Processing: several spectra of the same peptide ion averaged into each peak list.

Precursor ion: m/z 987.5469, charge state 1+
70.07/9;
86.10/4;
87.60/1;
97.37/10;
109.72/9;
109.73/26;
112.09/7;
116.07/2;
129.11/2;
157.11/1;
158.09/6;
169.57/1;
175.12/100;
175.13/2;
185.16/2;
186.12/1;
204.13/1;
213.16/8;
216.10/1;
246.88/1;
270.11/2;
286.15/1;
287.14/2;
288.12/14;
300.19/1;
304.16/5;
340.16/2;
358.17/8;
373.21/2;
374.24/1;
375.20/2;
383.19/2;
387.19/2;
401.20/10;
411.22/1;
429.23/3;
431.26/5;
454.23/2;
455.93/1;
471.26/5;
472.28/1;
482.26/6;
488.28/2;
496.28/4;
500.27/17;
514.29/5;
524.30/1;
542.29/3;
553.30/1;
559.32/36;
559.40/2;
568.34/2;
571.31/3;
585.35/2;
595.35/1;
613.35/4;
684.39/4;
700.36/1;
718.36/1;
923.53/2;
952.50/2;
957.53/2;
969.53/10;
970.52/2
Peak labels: y(1) +R = 175.12 | y(2) +E = 304.16 | y(3) +A = 375.20 | y(4) +L = 488.28 | y(5) +A = 559.32 | b(2) +LV = 213.16 | b(3) +S = 300.19 | b(4) +E = 429.23 | b(5) +A = 500.27 | b(6) +L = 613.35 | b(7) +A = 684.39 | y(1)-18 = 157.11 | y(2)-18 = 286.15 | y(4)-17 = 471.26 | y(5)-17 = 542.29 | b(4)-18 = 411.22 | b(5)-18 = 482.26 | b(6)-18 = 595.35 | a(2) = 185.16 | a(5) = 472.28 | precursor-18 = 969.53 | precursor-17 = 970.52 | internal-SEA-18 = 270.11 | internal-SEA = 288.12 | internal-VSEA = 387.19 | internal-SEAL = 401.20 | immonium L/I = 86.10 | immonium R-17 = 112.09 | immonium R = 129.11
Suggested sequence: LVSEALAER
Posterior probability: 0.99
Mods: none; Formula: C42H74N12O15; Intensity explained: 67%; Cleavages seen: 7 of 8; Protein: Aerobic glycerol-3-phosphate dehydrogenase (glpD, P13035); Residues: 63-71; Protein's organism: Escherichia coli; Order not shown by the fragments: L1-V2

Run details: Organism(s): Escherichia coli. How were the ions fragmented? By HCD.